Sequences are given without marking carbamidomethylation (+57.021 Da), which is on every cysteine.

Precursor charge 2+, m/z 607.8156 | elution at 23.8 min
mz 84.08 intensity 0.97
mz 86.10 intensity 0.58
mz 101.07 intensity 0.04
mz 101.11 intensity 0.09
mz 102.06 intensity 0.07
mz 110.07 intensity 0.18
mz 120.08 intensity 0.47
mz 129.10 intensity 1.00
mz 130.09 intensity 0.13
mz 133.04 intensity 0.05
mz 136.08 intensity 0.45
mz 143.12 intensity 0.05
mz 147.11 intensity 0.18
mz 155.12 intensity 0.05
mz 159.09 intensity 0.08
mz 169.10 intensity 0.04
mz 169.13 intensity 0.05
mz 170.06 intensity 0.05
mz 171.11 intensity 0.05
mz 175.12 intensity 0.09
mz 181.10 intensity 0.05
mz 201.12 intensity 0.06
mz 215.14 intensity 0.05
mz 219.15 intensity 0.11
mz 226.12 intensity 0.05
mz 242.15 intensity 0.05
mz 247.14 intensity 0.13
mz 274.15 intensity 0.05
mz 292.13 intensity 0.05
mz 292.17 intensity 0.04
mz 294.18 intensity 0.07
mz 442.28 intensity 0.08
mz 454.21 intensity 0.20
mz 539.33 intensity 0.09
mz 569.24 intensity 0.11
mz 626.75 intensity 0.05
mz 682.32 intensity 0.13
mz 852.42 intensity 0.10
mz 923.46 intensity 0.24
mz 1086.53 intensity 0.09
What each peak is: [(129.10, "y1-18"), (84.08, "immonium K-17"), (86.10, "immonium L/I"), (120.08, "immonium F"), (136.08, "immonium Y"), (923.46, "y8"), (454.21, "y3"), (147.11, "y1"), (130.09, "y1-17"), (682.32, "y5"), (569.24, "y4"), (852.42, "y7"), (101.11, "a1"), (1086.53, "y9"), (294.18, "y2"), (242.15, "AGI internal"), (133.04, "immonium C(cam)"), (143.12, "GI-28 internal"), (171.11, "GI internal"), (292.13, "YAG internal"), (274.15, "b2-18"), (292.17, "b2")]
Top candidate: KYAGILDCFK [high, 99%]
PTMs: only the fixed ones; Molecular formula: C56H87N13O15S; Calculated monoisotopic mass: 1213.6165 Da; Mass error: +0.1 ppm; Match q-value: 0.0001; Measured neutral mass: 1213.617 Da; Order not shown by the fragments: G4-I5

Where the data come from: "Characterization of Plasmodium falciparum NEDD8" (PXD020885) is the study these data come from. Sampled organism(s): Saccharomyces cerevisiae. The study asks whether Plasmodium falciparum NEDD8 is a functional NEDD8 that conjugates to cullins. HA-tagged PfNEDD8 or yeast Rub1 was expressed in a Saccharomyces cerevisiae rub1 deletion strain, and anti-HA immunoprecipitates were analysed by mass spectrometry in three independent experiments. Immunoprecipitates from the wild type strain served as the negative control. Conditions of this sample: strain: BY4741; material: anti-HA immunoprecipitate of cell lysate; genotype: rub1 deletion expressing HA-tagged yeast Rub1; treatment: anti-HA immunoprecipitation; medium: YPD; extract: in-gel tryptic digest. Proteins were digested with trypsin. Recorded with HCD fragmentation (instrument: Q Exactive HF).